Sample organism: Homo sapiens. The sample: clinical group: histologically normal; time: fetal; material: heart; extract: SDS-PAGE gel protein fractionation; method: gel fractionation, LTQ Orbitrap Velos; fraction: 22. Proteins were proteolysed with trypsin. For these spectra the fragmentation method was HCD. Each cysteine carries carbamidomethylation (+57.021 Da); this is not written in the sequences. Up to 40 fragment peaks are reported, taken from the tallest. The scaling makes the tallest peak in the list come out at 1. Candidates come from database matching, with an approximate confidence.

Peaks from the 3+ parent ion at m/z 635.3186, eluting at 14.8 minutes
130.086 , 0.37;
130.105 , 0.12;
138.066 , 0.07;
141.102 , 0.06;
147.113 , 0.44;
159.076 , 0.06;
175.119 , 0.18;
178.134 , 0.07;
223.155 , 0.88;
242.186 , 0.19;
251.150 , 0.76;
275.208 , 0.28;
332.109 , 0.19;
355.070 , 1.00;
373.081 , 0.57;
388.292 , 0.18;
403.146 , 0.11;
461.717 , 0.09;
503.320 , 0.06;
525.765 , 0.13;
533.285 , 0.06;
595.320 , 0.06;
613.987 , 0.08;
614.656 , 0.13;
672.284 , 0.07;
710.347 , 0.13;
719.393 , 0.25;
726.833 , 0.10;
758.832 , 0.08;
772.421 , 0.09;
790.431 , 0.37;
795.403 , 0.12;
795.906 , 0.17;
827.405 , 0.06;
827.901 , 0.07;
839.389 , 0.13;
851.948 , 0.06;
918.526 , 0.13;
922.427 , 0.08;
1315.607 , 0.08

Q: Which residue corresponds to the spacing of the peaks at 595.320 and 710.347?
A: Delta = 115.027; match: aspartate (D) (residue mass 115.027).

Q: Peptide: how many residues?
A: Number of residues: 16.

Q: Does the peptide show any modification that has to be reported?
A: Yes. Reportable: oxidation on M8.

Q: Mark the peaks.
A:
147.11: y1
275.21: y2
388.29: y3
503.32: y4
719.39: y6
790.43: y7
918.53: y8
533.29: y9++
827.41: y14++
251.15: b2
595.32: b5
710.35: b6
839.39: b7
758.83: b13++
130.09: y1-NH3
772.42: y7-H2O
795.40: y14-CH4SO++
922.43: b8-CH4SO
223.16: a2
613.99: parent-CH4SO+++
159.08: internal AS
242.19: internal LK
332.11: internal SED
403.15: internal ASED
795.91: y14-CH4SO++ 13C
827.90: y14++ 13C

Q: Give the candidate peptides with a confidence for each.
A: HLKSEDEM[+15.9949]KASEDLKK
P(correct): 99%
Alternatives: n/a